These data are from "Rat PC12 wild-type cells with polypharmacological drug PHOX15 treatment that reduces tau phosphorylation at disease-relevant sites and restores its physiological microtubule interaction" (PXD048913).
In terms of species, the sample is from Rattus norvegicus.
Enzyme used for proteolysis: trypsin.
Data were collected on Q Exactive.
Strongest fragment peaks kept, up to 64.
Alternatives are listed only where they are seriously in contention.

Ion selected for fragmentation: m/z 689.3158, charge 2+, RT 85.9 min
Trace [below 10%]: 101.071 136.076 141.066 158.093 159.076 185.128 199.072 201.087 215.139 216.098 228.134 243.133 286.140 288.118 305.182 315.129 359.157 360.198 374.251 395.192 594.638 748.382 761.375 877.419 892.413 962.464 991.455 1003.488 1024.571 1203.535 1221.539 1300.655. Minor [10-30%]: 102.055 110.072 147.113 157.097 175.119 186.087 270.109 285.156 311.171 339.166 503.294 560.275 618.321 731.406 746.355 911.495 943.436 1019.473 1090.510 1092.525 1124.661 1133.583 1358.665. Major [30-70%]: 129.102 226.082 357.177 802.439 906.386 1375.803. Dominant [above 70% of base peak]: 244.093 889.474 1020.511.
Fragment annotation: 101.071 imm. Q | 102.055 imm. E | 141.066 b2-H2O | 158.093 y1-NH3 | 159.076 b2 | 175.119 y1 | 270.109 b3-H2O | 288.118 b3 | 359.157 b4 | 360.198 y3 | 560.275 y5 | 746.355 y6 | 906.386 y7 | 1019.473 y8 | 1090.510 y9
Assignment: GTEALC[+57.0215]WAEGQR
P(correct): 99%
Also possible: none
Mods: carbamidomethylation on C6
Calculated monoisotopic mass: 1376.6143 Da
Precursor error: +2.0 ppm
Share of listed intensity explained: 19%
Backbone bonds with an ion: 8 of 11
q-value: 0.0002
Protein match: U3 small nucleolar RNA-associated protein 4 homolog (Utp4, Q5I0C9)
Observed mass: 1376.617 Da
Residues whose order the peaks leave open: G1-T2, A8-E9, G10-Q11
Probably co-isolated: ENLMSALDEARK/2 at m/z 688.85, with 147.113 y1 | 244.093 b2 | 357.177 b3 | 374.251 y3 | 503.294 y4 | 618.321 y5 | 731.406 y6 | 802.439 y7 | 889.474 y8 | 1020.511 y9